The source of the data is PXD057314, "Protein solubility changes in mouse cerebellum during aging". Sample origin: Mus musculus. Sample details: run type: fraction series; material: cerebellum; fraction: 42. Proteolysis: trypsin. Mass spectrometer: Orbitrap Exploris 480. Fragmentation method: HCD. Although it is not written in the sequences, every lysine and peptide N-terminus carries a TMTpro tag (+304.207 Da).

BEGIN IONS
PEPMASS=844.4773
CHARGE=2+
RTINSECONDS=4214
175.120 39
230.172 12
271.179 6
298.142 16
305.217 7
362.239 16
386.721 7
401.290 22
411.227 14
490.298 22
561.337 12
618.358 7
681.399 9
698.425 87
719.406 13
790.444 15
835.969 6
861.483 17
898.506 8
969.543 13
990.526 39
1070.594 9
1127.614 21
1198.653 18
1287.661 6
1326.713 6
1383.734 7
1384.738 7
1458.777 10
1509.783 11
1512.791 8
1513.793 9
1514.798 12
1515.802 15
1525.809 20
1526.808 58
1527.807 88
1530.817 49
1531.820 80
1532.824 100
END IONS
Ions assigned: y1 = 175.12; y2-NH3 = 271.18; internal-AEP = 298.14; whole tag = 305.22; b1 = 362.24; y3 = 401.29; internal-PAEL = 411.23; b2 = 490.30; b3 = 561.34; b4 = 618.36; y6-NH3 = 681.40; y6 = 698.43; b5 = 719.41; b6 = 790.44; p-NH3^2 = 835.97; b7 = 861.48; y8 = 898.51; y9 = 969.54; b8 = 990.53; y10 = 1070.59; y11 = 1127.61; y12 = 1198.65; b11 = 1287.66; y13 = 1326.71
Suggested sequence: GQAGTAAEPAELIR (secure, 99%)
Bonds covered: 10 of 13
Source protein: Tetratricopeptide repeat protein 9A (Ttc9, Q3V038)
Residues: 41-54
Taxon: Mus musculus
Measured neutral mass: 1686.940 Da